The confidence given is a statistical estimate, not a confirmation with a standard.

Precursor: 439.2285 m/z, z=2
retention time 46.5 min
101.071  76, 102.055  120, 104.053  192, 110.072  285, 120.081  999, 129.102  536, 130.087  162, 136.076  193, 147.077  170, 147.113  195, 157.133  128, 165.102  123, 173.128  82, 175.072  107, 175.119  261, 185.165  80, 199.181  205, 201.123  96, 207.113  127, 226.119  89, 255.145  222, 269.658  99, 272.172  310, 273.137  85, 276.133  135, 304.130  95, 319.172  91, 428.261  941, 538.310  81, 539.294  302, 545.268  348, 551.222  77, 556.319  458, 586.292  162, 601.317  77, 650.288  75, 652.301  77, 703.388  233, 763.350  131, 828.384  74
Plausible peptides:
- SSFQGVPR (secure)
PTMs: none
Calculated monoisotopic mass: 876.4454 Da
Error: -3.3 ppm
Share of listed intensity explained: 52%
Bond coverage: 5 of 7
Fragment assignments: y1 = 175.119, y2 = 272.172, y4 = 428.261, y5 = 556.319, y6 = 703.388, b2 = 175.072, y2-NH3 = 255.145, y5-NH3 = 539.294, b3-H2O = 304.130, a2 = 147.077, internal FQ = 276.133, Imm-Q = 101.071, Imm-F = 120.081

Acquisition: Source species: Dreissena rostriformis bugensis. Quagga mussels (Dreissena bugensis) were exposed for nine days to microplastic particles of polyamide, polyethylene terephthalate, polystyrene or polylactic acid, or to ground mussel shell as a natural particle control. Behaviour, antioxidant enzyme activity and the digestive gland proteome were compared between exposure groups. Sample conditions: material: digestive gland. Proteins were cut into peptides with trypsin. Acquisition instrument: Q Exactive HF-X.